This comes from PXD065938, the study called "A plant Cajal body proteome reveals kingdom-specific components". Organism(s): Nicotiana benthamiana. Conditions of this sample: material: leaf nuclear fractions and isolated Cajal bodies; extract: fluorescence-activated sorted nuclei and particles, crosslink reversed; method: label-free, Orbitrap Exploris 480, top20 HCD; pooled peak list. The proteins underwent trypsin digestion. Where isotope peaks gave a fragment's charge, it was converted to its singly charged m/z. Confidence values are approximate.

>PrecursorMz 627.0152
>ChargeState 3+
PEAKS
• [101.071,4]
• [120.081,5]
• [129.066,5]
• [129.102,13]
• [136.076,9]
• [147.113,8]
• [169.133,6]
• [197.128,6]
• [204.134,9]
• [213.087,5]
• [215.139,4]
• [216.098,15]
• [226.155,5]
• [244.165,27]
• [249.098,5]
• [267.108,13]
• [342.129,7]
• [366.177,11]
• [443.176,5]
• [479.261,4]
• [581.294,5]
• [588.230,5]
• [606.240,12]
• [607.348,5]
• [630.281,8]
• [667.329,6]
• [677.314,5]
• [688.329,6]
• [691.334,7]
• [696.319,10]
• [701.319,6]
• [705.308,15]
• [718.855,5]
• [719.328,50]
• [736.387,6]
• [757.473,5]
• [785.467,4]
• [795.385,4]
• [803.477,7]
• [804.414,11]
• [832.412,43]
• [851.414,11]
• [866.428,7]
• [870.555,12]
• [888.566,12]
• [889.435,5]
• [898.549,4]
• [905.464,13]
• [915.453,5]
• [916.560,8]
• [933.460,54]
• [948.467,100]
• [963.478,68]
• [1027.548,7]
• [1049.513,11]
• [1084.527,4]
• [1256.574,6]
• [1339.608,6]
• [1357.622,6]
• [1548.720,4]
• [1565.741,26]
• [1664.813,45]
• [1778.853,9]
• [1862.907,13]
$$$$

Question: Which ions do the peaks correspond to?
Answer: y1 +K 147.113; y5 667.329; y6 +Q 795.385; y7 +A 866.428; y8 +P 963.478; b2 +EH 267.108; b3 +V 366.177; b4 +I 479.261; b7 +KPV 803.477; b8 +I 916.560; y1-H2O 129.102; b2-H2O 249.098; b7-H2O 785.467; b8-H2O 898.549; a8 888.566; immonium Q 101.071; immonium Y 136.076

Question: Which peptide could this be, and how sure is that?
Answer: EHVIKPVIPAQYLDEK, probability 0.99

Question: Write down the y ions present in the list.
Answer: y1, y5, y6, y7 and y8.

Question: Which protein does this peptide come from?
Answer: S-adenosylmethionine synthase (NbSAMS1a, A0A0F7R532), residues 212 to 227 (other genes whose proteins hold it: 1).

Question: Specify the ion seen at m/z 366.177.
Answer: The signal at m/z 366.177 is annotated b3: the first 3 residues (EHV), charge 1+.

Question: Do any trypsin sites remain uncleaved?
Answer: No, none.